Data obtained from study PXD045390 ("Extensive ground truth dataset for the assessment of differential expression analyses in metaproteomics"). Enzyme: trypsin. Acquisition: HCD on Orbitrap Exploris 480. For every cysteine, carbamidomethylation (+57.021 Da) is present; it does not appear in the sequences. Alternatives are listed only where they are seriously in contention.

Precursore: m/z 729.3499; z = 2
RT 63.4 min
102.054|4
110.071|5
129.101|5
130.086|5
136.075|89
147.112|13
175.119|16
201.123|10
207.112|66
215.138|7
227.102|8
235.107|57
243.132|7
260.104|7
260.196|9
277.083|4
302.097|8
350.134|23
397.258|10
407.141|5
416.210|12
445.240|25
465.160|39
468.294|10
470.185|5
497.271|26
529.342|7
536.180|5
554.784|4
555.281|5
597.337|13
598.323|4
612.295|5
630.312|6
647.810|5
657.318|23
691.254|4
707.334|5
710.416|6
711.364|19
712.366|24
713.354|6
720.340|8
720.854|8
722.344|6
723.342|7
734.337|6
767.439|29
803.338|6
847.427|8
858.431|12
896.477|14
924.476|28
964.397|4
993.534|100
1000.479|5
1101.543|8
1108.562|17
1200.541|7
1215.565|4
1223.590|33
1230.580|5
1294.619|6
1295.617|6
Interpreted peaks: y1 +K (147.112), y2 +L (260.196), y3 +H (397.258), y4 +A (468.294), y5 +E (597.337), y6 +L (710.416), y7 +G (767.439), y8 +E (896.477), y9 +P (993.534), y9²⁺ (497.271), y10 +D (1108.562), y10²⁺ (554.784), y11 +D (1223.590), y11²⁺ (612.295), y12 +A (1294.619), y12²⁺ (647.810), b2 +YA (235.107), b3 +D (350.134), b4 +D (465.160), b6 +PE (691.254), y1-H2O (129.101), y1-NH3 (130.086), a2 (207.112), prec-H2O²⁺ (720.340), internal LE-CO (215.138), internal PE (227.102), internal LE (243.132), internal ADD (302.097), imm. E (102.054), imm. H (110.071), imm. Y (136.075), y10²⁺+i (555.281), y12+i (1295.617)
Best hit: YADDPEGLEAHLK
Confidence: very strong, 99%
Next best: nothing close
PTMs: none
Elemental formula: C64H96N16O23
Monoisotopic mass: 1456.6834 Da
Precursor error: +1.3 ppm
Neutral mass: 1456.685 Da
Residues the ladder does not order: none
Probably co-isolated: VCM(ox)EPGIPDPNSK, 2+, precursor 730.34. Ions: b2 (260.104), b3 (407.141), y4 (445.240), b4 (536.180), y6 (657.318), b7 (803.338), y9 (924.476)